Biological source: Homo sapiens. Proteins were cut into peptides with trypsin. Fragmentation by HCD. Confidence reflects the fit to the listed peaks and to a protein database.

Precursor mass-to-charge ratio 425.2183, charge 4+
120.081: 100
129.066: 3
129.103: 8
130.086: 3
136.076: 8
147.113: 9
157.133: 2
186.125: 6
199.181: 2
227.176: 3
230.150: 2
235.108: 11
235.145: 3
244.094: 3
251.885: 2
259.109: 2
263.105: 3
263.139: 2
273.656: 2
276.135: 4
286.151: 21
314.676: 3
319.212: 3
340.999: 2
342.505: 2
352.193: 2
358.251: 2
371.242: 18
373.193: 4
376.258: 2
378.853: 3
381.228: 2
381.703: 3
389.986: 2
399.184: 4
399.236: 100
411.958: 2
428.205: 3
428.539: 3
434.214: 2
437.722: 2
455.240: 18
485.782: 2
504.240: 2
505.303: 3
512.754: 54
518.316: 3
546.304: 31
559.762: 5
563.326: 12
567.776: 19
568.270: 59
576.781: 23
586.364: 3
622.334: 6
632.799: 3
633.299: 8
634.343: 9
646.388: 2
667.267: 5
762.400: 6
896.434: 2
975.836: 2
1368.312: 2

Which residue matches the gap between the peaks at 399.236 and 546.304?
Difference 147.068, in line with phenylalanine (F) (residue mass 147.068).

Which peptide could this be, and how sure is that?
REIFQDFQEETKK (confidence 99%)

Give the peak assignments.
120.081 immonium F; 399.236 b3; 568.270 y9-NH3^2; 512.754 y8^2; 546.304 b4; 576.781 y9^2; 286.151 b2; 567.776 y9-H2O^2; 455.240 y7^2; 371.242 a3; 235.108 internal DF-CO; 634.343 y5; 147.113 y1; 129.103 y1-H2O; 762.400 y6; 276.135 internal FQ; 373.193 y6-NH3^2; 263.105 internal DF; 505.303 y4; 381.703 y6^2; 244.094 internal QD; 130.086 y1-NH3; 273.656 b4^2; 504.240 y8-NH3^2; 381.228 b3-H2O; 376.258 y3; 230.150 internal TK

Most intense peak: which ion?
m/z 120.081, ion immonium F, the immonium ion of phenylalanine.

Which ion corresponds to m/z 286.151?
At m/z 286.151 the ion is b2, which denotes the first 2 residues (RE), charge 1+.